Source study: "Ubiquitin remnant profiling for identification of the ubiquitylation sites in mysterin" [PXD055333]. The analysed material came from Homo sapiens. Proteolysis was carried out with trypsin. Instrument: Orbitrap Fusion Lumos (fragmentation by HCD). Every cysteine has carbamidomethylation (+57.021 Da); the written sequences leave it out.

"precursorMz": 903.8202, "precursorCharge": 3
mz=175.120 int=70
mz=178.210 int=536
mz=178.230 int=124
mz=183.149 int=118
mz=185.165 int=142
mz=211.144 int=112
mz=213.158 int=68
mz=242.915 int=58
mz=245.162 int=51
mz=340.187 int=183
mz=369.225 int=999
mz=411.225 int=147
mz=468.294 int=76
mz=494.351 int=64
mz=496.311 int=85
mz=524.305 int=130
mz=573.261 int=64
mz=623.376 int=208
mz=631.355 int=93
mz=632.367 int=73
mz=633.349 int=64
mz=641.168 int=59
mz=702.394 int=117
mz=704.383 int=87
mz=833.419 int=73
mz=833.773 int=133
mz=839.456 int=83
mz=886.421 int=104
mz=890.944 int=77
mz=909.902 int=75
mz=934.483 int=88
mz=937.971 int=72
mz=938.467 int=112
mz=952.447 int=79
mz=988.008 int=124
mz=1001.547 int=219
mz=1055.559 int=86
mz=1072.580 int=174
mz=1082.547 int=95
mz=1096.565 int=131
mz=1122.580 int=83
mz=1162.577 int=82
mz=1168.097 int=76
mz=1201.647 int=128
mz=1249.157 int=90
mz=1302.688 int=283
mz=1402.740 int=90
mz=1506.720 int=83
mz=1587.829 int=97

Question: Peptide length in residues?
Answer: Its length is 25 residues.

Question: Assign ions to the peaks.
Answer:
175.120,y1
369.225,y3
468.294,y4
631.355,y5
702.394,y6
1001.547,y8
1072.580,y9
1201.647,y10
1302.688,y11
1587.829,y14
937.971,y17 2+
1249.157,y23 2+
213.158,b2
623.376,b6
1055.559,y9-NH3
185.165,a2
183.149,internal-LP-CO
211.144,internal-LP
340.187,internal-PLE
411.225,internal-PLEA
938.467,y17 2+ iso1

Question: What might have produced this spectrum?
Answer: VLPLEALVTDAGEVTEAGK[GG]AYVPPR
ID confidence: 0.99

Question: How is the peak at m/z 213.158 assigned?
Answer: The signal at m/z 213.158 is annotated b2: the first 2 residues (VL), charge 1+.